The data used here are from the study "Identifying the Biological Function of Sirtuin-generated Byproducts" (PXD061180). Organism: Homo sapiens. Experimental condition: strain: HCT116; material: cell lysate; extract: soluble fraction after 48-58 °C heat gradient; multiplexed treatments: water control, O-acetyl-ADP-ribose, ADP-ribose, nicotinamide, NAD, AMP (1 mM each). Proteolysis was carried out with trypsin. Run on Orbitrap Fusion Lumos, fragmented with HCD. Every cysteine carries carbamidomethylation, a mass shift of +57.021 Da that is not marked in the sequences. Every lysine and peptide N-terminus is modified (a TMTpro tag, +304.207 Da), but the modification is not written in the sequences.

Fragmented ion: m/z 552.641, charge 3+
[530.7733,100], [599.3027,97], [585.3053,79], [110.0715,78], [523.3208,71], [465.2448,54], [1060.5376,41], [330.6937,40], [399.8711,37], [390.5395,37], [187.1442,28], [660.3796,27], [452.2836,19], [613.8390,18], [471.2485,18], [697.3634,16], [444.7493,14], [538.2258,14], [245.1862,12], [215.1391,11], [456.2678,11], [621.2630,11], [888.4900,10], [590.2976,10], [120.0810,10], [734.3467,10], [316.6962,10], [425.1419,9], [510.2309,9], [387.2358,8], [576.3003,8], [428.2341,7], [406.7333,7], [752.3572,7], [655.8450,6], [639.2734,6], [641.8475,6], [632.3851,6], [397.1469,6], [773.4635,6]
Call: FAHIDGDHLTLL
Probability correct: 99%
Explained intensity: 64%; From protein: ATP-dependent RNA helicase DHX15 (DHX15, O43143); Position in protein: 617-628; Neutral mass: 1654.901 Da; Termini: one end was not made by the enzyme; Residues whose order the peaks leave open: G6-D7
Peak assignments: 110.0715 [immonium H], 120.0810 [immonium F], 187.1442 [LT-CO internal], 215.1391 [LT internal], 245.1862 [y2], 330.6937 [b3²⁺], 387.2358 [b4²⁺], 425.1419 [DGDH internal], 444.7493 [b5²⁺], 452.2836 [b1], 523.3208 [b2], 530.7733 [b7²⁺], 590.2976 [b8-H2O²⁺], 599.3027 [b8²⁺], 632.3851 [a3], 655.8450 [b9²⁺], 660.3796 [b3], 697.3634 [b10-H2O²⁺], 773.4635 [b4], 888.4900 [b5], 1060.5376 [b7]